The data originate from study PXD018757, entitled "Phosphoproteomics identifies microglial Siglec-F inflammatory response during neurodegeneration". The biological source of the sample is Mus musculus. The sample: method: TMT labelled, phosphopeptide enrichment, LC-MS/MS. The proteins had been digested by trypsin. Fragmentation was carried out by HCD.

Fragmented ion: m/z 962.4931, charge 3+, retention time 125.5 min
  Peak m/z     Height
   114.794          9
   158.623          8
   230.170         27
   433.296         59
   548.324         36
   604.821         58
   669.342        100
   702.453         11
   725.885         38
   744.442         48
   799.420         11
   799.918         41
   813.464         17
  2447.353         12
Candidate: (tmt)-DK(tmt)PMYDEIFYTLS(ph)PVDGK(tmt) (98%)
Modified residues: a TMT 6/10/11-plex tag on the N-terminus, a TMT 6/10/11-plex tag on K2, phosphorylation on S13 and a TMT 6/10/11-plex tag on K18 | Chemical formula: C121[13C]12H205N23[15N]3O40PS | Precursor error: -0.1 ppm | Backbone bonds with an ion: 8 of 17 | From protein: EH domain-containing protein 3 (Ehd3, Q9QXY6) | Protein positions: 444-461 | Organism: Mus musculus
Annotated peaks: 230.170 whole tag, 433.296 y2, 548.324 y3, 604.821 b6^2, 669.342 b7^2, 702.453 b2, 725.885 b8^2, 744.442 y5, 799.420 b9^2, 813.464 y6-98